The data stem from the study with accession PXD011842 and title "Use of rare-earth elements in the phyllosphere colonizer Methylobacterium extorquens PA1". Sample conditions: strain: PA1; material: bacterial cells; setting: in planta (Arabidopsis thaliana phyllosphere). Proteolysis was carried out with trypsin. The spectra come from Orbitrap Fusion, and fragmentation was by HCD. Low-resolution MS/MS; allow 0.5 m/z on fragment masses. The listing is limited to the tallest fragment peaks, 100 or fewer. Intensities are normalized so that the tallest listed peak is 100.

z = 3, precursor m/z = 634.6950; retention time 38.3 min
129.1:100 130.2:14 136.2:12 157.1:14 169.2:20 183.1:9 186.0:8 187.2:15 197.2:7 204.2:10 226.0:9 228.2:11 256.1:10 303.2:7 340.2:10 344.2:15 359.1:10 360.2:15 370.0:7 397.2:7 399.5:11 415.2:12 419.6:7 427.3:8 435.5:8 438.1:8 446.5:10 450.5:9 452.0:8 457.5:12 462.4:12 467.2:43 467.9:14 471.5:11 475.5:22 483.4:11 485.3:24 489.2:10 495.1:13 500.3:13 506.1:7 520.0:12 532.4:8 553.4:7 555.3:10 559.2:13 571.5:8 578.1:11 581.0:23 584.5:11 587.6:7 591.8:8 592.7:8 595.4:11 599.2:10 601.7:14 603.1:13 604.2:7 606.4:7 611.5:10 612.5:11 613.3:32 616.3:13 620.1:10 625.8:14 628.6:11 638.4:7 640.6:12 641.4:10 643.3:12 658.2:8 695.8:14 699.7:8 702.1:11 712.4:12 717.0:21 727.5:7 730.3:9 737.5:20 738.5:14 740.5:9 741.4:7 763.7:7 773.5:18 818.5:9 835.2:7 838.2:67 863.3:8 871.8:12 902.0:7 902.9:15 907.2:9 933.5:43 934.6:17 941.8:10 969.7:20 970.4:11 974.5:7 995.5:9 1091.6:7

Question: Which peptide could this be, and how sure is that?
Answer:
1. VKEITGGKGVPVVYDGVGK	0.99

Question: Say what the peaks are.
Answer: y2 = 204.2, y3 = 303.2, y4 = 360.2, y5 = 475.5, y6 = 638.4, y7 = 737.5, y9 = 933.5, y9(2+) = 467.2, y15(2+) = 717.0, y16(2+) = 773.5, y17(2+) = 838.2, y18(2+) = 902.0, b2 = 228.2, b5 = 571.5, b10 = 969.7, b10(2+) = 485.3, y1-H2O = 129.1, y8-H2O = 818.5, imm(Y) = 136.2, y9+i = 934.6

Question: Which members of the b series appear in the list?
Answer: b2, b5 and b10.

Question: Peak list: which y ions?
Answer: y2, y3, y4, y5, y6, y7, y9, y15, y16, y17 and y18.